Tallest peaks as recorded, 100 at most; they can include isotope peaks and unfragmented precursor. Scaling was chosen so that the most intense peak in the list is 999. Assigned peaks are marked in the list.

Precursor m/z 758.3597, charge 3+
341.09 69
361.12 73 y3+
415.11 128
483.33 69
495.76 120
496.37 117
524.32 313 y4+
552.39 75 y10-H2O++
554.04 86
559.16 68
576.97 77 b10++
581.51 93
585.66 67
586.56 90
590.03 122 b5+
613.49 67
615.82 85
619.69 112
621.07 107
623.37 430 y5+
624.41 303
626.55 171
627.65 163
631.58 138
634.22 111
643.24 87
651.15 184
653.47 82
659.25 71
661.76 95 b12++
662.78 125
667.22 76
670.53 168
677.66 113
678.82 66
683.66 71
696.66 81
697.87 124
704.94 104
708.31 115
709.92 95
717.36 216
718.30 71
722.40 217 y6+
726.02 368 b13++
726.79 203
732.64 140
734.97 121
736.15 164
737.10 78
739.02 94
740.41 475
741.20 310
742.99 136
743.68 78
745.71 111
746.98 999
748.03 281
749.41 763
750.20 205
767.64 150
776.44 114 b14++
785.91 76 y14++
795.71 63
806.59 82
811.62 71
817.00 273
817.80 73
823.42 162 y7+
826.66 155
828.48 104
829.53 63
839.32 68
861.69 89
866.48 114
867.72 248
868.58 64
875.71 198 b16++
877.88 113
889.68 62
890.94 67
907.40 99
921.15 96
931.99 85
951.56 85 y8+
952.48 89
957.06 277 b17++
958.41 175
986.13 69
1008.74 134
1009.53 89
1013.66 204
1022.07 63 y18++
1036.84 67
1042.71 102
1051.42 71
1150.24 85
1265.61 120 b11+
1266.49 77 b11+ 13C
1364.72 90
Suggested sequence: DDETELHQPSIGQTVVYGER, probability 0.99
PTMs: none
Matched intensity: 20%
Backbone bonds with an ion: 11 of 19
Protein match: Nitronate monooxygenase domain-containing protein (KP509_34G036200, A0A8T2QIQ1)
Protein positions: 255-274
Taxon: Ceratopteris richardii
Observed mass: 2272.057 Da
Order not shown by the fragments: E3-E5, H7-S10, G18-R20

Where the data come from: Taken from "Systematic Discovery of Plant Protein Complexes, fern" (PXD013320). Derived from Ceratopteris richardii. Recorded for this sample: run type: fraction series; material: frond extract; extract: native extract, size exclusion chromatography. For digestion, trypsin was used. The experiment used Orbitrap Fusion as its mass spectrometer. Fragments were measured at unit resolution, so match them within 0.5 m/z.